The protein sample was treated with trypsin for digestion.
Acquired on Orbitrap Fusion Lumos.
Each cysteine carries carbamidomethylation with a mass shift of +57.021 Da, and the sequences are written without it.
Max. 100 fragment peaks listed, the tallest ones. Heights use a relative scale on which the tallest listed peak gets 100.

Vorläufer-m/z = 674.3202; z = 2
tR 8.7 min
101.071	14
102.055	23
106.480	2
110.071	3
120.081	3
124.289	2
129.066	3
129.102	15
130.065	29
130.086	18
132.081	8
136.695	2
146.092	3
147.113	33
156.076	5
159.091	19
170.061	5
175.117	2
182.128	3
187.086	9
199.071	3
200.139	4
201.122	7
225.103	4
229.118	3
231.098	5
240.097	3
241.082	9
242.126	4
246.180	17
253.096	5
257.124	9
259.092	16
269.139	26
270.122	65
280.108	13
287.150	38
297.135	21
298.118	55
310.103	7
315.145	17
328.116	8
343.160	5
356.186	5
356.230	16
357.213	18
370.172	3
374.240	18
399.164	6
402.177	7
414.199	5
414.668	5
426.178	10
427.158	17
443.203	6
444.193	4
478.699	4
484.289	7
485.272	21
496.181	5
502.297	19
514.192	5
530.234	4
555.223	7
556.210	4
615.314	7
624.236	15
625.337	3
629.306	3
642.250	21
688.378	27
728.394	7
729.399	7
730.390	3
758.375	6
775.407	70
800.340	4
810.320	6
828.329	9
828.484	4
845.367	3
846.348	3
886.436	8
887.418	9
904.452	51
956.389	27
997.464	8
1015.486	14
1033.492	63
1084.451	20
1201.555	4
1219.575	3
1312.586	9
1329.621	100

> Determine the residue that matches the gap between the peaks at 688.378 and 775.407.
A difference of 87.029 is observed; it matches serine (S), residue mass 87.032.

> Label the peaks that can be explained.
775.407 -> y6, 1033.492 -> y8, 298.118 -> b2-NH3, 904.452 -> y7, 287.150 -> a2, 147.113 -> y1, 688.378 -> y5, 956.389 -> b7-H2O, 102.055 -> immonium E, 297.135 -> b2-H2O, 642.250 -> b5-H2O, 485.272 -> y4-NH3, 1084.451 -> b8-H2O, 159.091 -> immonium W, 502.297 -> y4, 357.213 -> y3-NH3, 374.240 -> y3, 130.086 -> y1-NH3, 315.145 -> b2, 427.158 -> b3-NH3, 246.180 -> y2, 356.230 -> y3-H2O, 259.092 -> internal EE, 129.102 -> y1-H2O, 1015.486 -> y8-H2O, 101.071 -> a1, 426.178 -> b3-H2O, 241.082 -> internal EE-H2O, 828.329 -> b6-H2O, 257.124 -> internal QQ, 887.418 -> y7-NH3, 886.436 -> y7-H2O, 555.223 -> b4-H2O, 484.289 -> y4-H2O, 402.177 -> internal SWQ, 443.203 -> internal WQQ, 758.375 -> y6-NH3, 231.098 -> internal EE-CO, 1201.555 -> y9-H2O, 530.234 -> internal SWQQ, 846.348 -> b6, 1219.575 -> y9

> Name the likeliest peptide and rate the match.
{"QWEESWQQVK": 0.99}

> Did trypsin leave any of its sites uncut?
No.